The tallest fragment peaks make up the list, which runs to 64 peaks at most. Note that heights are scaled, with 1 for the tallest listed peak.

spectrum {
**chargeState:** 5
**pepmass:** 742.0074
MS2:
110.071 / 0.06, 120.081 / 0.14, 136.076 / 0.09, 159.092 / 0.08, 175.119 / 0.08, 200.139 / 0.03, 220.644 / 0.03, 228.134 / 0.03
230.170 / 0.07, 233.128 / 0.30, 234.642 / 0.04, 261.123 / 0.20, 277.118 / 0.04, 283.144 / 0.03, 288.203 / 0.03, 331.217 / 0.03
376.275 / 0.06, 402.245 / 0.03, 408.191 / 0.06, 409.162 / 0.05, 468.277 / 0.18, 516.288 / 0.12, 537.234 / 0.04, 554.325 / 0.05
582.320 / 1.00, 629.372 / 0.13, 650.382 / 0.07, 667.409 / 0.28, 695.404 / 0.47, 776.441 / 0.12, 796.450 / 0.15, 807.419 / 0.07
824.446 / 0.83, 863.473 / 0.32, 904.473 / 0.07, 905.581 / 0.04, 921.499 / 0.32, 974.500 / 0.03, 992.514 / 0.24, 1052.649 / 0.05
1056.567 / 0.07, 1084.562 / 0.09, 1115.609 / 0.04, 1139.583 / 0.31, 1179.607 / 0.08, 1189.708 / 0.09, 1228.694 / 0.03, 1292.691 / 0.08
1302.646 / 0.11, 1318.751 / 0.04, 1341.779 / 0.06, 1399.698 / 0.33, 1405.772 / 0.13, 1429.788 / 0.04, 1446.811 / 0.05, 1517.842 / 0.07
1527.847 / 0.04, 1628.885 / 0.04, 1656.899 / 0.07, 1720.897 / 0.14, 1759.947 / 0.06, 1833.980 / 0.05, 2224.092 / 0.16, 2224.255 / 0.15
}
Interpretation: (+229.16)-SM(+15.99)GGK(+229.16)EDLIWELLNQAQEHFGK(+229.16)DK(+229.16), 99%
Modifications: a TMT 6/10/11-plex tag on the N-terminus, oxidation on M2, a TMT 6/10/11-plex tag on K5, a TMT 6/10/11-plex tag on K22 and a TMT 6/10/11-plex tag on K24
Chemical formula: C154[13C]16H269N37[15N]4O48S
Calculated monoisotopic mass: 3705.0008 Da
Precursor mass error: -0.0 ppm
Explained intensity: 21%
Cleavages seen: 14 of 23
Observed mass: 3705.001 Da
Peaks accounted for:
468.277  b5 2+
120.081  immonium F
1720.897  b11
1405.772  b9
1189.708  y6
1292.691  b8
159.092  immonium W
1179.607  b7
1656.899  b11-CH4SO
230.170  intact tag
1517.842  y9
1759.947  y11
1341.779  b9-CH4SO
376.275  y1
110.071  immonium H
1833.980  b12
1052.649  y5
1446.811  y8
1628.885  y10-NH3
1318.751  y7
1429.788  y8-NH3
1115.609  b7-CH4SO
1527.847  b10-CH4SO
905.581  y4
1228.694  b8-CH4SO

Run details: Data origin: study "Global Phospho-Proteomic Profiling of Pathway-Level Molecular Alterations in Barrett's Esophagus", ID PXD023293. Sample: Homo sapiens. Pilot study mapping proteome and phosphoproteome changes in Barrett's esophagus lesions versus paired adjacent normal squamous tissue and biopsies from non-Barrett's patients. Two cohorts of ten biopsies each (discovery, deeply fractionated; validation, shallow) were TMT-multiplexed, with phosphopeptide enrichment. Experimental condition: material: esophageal biopsy; multiplexed: Barrett's esophagus, paired adjacent normal and non-Barrett's control biopsies. Protein cleavage by trypsin. For these measurements the instrument was Q Exactive HF-X. Processing: isotope clusters collapsed and converted to charge 1; other peaks left as measured.